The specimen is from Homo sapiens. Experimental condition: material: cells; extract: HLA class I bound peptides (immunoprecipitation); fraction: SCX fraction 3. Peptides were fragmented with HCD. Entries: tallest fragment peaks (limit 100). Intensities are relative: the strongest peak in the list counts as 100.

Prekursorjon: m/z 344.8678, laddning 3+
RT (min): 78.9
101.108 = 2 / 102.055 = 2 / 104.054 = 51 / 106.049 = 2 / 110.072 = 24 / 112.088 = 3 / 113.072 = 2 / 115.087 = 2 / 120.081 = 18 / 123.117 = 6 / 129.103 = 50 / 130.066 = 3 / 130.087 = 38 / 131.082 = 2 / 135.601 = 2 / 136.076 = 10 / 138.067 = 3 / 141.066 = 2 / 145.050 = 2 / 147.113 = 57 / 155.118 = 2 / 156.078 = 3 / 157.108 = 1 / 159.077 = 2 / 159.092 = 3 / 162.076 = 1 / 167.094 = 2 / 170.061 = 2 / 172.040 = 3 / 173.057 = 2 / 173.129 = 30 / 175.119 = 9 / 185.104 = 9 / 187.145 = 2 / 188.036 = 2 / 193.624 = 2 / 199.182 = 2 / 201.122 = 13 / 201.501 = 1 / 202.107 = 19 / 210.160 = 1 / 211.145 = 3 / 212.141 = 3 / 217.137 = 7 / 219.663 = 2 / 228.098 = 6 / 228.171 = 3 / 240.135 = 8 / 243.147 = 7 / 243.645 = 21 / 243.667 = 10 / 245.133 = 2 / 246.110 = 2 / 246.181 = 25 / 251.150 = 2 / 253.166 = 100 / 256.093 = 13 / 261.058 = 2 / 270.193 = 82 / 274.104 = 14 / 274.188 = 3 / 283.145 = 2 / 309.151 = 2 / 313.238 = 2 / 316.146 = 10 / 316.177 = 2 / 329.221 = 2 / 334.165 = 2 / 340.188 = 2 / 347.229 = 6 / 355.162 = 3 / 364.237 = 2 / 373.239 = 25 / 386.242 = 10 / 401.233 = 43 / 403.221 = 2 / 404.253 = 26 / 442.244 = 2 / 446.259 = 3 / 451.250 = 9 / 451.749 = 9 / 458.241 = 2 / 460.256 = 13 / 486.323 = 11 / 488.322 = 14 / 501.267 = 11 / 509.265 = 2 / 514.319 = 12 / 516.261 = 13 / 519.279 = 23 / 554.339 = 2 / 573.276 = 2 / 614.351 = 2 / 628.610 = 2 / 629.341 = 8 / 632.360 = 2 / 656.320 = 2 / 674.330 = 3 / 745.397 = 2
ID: IRMLDGTVK (0.99)
PTMs: none
Elemental formula: C44H81N13O13S
Precursor error: +1.8 ppm
Explained intensity: 70%
Cleavages seen: 8 of 8
From protein: Talin-1 (TLN1, Q9Y490)
Organism: Homo sapiens
Observed mass: 1031.582 Da
Stretches of unproven order: none
Ion assignments: immonium K 101.108 | immonium M 104.054 | immonium R-NH3 112.088 | y_1-H2O 129.103 | y_1-NH3 130.087 | int GT-CO 131.082 | b_2^2 135.601 | int GT-H2O 141.066 | y_1 147.113 | int GT 159.077 | int DG 173.057 | y_4-H2O^2 193.624 | b_3^2 201.122 | int ML-CO 217.137 | y_2-H2O 228.171 | int ML 245.133 | y_2 246.181 | b_2-NH3 253.166 | int DGT-H2O 256.093 | b_2 270.193 | int DGT 274.104 | y_3-H2O 329.221 | y_3 347.229 | a_3 373.239 | y_4-H2O 386.242 | b_3 401.233 | y_4 404.253 | y_8-H2O^2 451.250 | y_8-NH3^2 451.749 | y_8^2 460.256 | a_4 486.323 | y_5-H2O 501.267 | b_4 514.319 | int RMLD 516.261 | y_5 519.279 | y_6-H2O 614.351 | b_5 629.341 | y_6 632.360 | y_7-H2O 745.397